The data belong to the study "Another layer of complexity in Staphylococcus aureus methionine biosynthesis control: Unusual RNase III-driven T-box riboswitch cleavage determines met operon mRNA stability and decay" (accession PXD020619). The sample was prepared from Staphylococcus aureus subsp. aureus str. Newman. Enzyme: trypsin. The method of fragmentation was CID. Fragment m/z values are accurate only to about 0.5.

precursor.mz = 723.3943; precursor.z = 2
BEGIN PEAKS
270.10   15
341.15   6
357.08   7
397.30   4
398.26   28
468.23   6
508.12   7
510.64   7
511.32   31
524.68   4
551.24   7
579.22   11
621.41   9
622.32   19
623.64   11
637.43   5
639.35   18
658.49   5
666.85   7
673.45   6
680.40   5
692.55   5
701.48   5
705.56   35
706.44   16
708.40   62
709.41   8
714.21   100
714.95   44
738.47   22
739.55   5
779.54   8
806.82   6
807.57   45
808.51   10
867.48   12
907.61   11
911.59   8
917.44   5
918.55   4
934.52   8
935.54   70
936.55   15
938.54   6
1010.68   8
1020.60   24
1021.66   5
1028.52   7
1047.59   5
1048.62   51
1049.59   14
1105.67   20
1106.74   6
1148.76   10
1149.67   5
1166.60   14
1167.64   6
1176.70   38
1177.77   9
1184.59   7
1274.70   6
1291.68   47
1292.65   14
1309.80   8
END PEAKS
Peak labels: y2 +DK(+8) 270.10, y3 +A 341.15, y4 +G 398.26, y5 +L 511.32, y6 +Q 639.35, y7 +V 738.47, y8 +E 867.48, y9 +A 938.54, y11 +NN 1166.60, y12²⁺ +R(+10) 666.85, b5 579.22, b6 +E 708.40, b7 +V 807.57, b8 +Q 935.54, b9 +L 1048.62, b10 +G 1105.67, b11 +A 1176.70, b12 +D 1291.68, y6-H2O 621.41, y6-NH3 622.32, b8-H2O 917.44, b12-NH3 1274.70, a6 680.40, a9 1020.60, precursor-H2O²⁺ 714.21, b6+i 709.41, y7+i 739.55, b7+i 808.51, b8+i 936.55, b9+i 1049.59, b10+i 1106.74, y11+i 1167.64, b11+i 1177.77, b12+i 1292.65
Ranking:
- IR(+10)NNAEVQLGADK(+8) (99%)
Molecular formula: C47[13C]12H102N14[15N]6O21 | Mass error: -0.9 ppm | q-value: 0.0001 | Residues whose order the peaks leave open: none